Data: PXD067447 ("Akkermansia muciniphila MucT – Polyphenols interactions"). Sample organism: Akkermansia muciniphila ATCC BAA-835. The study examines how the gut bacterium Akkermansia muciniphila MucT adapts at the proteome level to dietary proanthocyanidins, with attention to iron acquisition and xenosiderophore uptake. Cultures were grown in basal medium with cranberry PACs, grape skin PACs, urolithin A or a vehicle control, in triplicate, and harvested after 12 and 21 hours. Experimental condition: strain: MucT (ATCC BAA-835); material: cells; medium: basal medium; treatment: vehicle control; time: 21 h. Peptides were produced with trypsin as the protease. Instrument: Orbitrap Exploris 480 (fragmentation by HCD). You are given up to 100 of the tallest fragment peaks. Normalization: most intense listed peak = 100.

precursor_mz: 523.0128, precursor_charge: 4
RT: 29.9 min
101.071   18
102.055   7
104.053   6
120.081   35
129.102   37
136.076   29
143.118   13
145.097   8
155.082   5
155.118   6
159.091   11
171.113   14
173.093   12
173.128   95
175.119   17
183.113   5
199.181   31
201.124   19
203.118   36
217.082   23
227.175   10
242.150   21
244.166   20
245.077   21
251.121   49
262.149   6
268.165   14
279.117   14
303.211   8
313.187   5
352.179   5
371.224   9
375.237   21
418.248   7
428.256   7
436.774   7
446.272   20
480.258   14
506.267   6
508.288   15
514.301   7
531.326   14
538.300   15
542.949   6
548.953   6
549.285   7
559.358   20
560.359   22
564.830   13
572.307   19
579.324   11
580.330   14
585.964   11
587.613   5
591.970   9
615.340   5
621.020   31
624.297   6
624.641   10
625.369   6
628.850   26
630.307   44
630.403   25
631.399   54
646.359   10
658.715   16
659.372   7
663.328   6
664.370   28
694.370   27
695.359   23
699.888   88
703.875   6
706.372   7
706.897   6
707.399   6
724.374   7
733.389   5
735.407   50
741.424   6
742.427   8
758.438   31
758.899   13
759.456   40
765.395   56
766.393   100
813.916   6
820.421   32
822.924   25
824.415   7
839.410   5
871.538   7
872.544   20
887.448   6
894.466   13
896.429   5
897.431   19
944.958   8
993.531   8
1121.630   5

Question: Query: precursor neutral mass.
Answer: Mass (neutral) 2088.022 Da, computed as (m/z − 1.00728) × 4.

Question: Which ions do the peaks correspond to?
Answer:
303.211	y2
418.248	y3
531.326	y4
894.466	y7
993.531	y8
1121.630	y9
625.369	y10²⁺
706.897	y11²⁺
822.924	y13²⁺
548.953	y13³⁺
887.448	y14²⁺
591.970	y14³⁺
944.958	y15²⁺
630.307	y15³⁺
663.328	y16³⁺
201.124	b2
129.102	y1-H2O
514.301	y4-NH3
813.916	y13-H2O²⁺
183.113	b2-H2O
173.128	a2
102.055	immonium E
136.076	immonium Y
549.285	y13³⁺ M+1
707.399	y11²⁺ M+1

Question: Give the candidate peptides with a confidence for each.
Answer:
1) TVDEECYKKVEAYLDRK	99%
Likely co-fragmented peptide: ATLQALASLR (2+), giving b2 173.093, y1 175.119, y3 375.237, y4 446.272, y5 559.358, y8 871.538